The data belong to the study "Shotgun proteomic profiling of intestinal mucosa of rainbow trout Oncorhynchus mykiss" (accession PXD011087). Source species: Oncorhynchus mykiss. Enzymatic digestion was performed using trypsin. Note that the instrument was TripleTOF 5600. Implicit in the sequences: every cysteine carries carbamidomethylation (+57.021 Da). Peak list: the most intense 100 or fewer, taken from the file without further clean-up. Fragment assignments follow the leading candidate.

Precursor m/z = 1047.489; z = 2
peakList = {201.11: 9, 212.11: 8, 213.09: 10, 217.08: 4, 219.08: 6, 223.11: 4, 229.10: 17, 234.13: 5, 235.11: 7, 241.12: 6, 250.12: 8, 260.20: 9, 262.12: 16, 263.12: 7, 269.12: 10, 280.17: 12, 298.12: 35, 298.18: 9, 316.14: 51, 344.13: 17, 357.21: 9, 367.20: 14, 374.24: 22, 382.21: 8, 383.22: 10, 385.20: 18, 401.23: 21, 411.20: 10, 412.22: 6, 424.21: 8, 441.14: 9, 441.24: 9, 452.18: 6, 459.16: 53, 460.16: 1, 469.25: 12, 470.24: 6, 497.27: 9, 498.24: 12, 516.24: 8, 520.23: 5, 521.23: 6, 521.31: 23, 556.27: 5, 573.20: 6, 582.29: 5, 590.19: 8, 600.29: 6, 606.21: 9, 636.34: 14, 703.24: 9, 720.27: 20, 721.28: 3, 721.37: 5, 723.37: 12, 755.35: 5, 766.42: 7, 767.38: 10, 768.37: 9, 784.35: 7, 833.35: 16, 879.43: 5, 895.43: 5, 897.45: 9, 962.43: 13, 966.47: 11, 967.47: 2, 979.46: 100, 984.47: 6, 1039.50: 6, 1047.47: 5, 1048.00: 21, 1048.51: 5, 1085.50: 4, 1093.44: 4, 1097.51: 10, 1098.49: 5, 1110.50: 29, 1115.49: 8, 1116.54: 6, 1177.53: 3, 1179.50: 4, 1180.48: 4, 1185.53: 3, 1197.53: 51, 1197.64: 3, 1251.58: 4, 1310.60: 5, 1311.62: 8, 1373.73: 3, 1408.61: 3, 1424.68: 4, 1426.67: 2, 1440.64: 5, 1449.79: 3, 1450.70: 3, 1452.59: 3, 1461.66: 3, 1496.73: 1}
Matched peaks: 260.20 = y2, 374.24 = y3, 521.31 = y4, 636.34 = y5, 767.38 = y6, 979.46 = y8, 1110.50 = y9, 1197.53 = y10, 1310.60 = y11, 1424.68 = y12, 229.10 = b2, 316.14 = b3, 897.45 = b9, 984.47 = b10, 357.21 = y3-NH3, 962.43 = y8-NH3, 1179.50 = y10-H2O, 1180.48 = y10-NH3, 298.12 = b3-H2O, 411.20 = b4-H2O, 498.24 = b5-H2O, 879.43 = b9-H2O, 966.47 = b10-H2O, 1097.51 = b11-H2O, 1098.49 = b11-NH3, 1440.64 = b14-H2O, 213.09 = int PD, 219.08 = int SM, 234.13 = int FN-CO, 262.12 = int FN, 269.12 = int GPN, 298.18 = int PSI, 344.13 = int MPD, 382.21 = int GPNI, 412.22 = int PNIS, 459.16 = int PDMD, 720.27 = int PDMDFN, 460.16 = int PDMD isotope, 967.47 = b10-H2O isotope
Match: MPSISGPNISMPDMDFNLK
Est. probability: 0.99
Explained intensity: 60%; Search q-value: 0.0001; Precursor neutral mass: 2092.963 Da